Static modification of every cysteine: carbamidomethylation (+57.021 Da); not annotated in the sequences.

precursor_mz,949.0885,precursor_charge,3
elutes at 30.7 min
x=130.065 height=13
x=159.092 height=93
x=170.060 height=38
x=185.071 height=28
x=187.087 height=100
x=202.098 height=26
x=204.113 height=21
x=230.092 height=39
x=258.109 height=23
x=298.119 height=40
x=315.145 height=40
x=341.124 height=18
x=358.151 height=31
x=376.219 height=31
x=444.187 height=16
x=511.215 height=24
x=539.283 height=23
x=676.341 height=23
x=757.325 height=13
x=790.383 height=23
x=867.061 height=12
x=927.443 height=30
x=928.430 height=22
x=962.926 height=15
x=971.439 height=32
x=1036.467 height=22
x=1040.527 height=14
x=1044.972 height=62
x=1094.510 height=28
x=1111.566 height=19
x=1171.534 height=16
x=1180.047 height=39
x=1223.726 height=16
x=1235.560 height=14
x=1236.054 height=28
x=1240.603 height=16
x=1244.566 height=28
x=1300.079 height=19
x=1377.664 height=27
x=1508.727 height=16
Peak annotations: y3 +TQK (376.219) | y4 +Y (539.283) | y5 +H (676.341) | y6 +N (790.383) | y7 +H (927.443) | y8 +L (1040.527) | y9 +A (1111.566) | y10 +E (1240.603) | y11 +H (1377.664) | y16^2 (971.439) | y17^2 +F (1044.972) | y18^2 +V (1094.510) | y20^2 +GN (1180.047) | y21^2 +E (1244.566) | b1 +[Carbamyl]-W (230.092) | b2 +Q (358.151) | b6 (757.325) | y16-NH3^2 (962.926) | y17-NH3^2 (1036.467) | y20-NH3^2 (1171.534) | y21-H2O^2 (1235.560) | y21-NH3^2 (1236.054) | y22-NH3^2 (1300.079) | b2-NH3 (341.124) | a1 (202.098) | int QE (258.109) | immonium W (159.092)
Proposed sequence: [Carbamyl]-WQEGNVFSCSVMHEALHNHYTQK 35%

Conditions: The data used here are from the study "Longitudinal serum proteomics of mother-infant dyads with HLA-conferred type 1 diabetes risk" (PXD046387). Species sampled: Homo sapiens. Sample conditions: material: cord blood serum; clinical group: HLA-conferred type 1 diabetes risk; time: birth. Peptides were produced with trypsin as the protease. The spectra come from Q Exactive HF, and fragmentation was by HCD.